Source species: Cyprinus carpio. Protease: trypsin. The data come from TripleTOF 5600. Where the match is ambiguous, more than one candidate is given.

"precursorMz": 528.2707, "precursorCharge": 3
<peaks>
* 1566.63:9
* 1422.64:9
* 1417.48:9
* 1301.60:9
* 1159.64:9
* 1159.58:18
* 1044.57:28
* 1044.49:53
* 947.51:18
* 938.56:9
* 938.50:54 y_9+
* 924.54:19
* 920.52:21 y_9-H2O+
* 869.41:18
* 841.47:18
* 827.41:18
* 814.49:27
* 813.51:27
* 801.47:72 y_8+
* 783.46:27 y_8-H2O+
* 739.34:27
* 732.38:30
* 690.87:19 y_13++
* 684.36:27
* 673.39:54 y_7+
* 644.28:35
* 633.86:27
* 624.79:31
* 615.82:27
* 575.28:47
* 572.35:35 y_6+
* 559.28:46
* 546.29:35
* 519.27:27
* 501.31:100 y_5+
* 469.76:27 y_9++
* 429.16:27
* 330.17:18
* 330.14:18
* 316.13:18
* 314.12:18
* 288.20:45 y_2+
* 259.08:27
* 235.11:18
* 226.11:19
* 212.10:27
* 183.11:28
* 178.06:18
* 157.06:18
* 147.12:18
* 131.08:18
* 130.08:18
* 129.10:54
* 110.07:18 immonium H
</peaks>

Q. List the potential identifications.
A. SDNSQLHQTAAAALR
P(correct): 0.99

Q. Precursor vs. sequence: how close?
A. Calc. m/z 528.2693, error +2.7 ppm.

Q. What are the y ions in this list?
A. y2, y5, y6, y7, y8, y9 and y13.

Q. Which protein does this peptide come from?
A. Plakophilin 1 (A0A8C1U6D4), residues 227 to 241 (other genes whose proteins hold it: 3).